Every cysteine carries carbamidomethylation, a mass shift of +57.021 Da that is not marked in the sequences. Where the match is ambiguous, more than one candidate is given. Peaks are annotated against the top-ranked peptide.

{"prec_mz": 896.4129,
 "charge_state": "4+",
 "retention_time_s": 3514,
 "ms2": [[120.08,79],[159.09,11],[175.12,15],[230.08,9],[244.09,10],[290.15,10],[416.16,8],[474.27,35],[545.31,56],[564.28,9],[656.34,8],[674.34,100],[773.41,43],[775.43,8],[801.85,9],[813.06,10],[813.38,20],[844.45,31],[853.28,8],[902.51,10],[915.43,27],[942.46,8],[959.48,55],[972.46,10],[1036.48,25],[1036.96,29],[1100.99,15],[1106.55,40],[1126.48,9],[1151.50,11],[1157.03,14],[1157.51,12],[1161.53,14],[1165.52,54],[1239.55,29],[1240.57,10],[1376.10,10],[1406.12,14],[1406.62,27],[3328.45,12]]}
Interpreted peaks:
m/z 175.12: y1 +R
m/z 290.15: y2 +D
m/z 474.27: y4 +AL
m/z 545.31: y5 +A
m/z 674.34: y6 +E
m/z 773.41: y7 +V
m/z 844.45: y8 +A
m/z 959.48: y9 +D
m/z 1106.55: y10 +F
m/z 801.85: b15 2+
m/z 1036.48: b19 2+
m/z 1100.99: b20 2+ +E
m/z 1165.52: b21 2+ +E
m/z 656.34: y6-H2O
m/z 942.46: y9-NH3
m/z 244.09: internal NE
m/z 120.08: imm F
Interpretation: KSHFGGPDYEEGPNSLINEEEFFDAVEAALDR, probability 90%
Formula: C158H228N40O56
Precursor error: +0.1 ppm
Share of listed intensity explained: 65%
Bonds covered: 13 of 31
Protein's organism: Homo sapiens
Residues whose order the peaks leave open: K1-S15, L16-E19, A29-L30

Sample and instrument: The sample originates from Homo sapiens. enzyme=trypsin. Tandem mass spectra were obtained by HCD.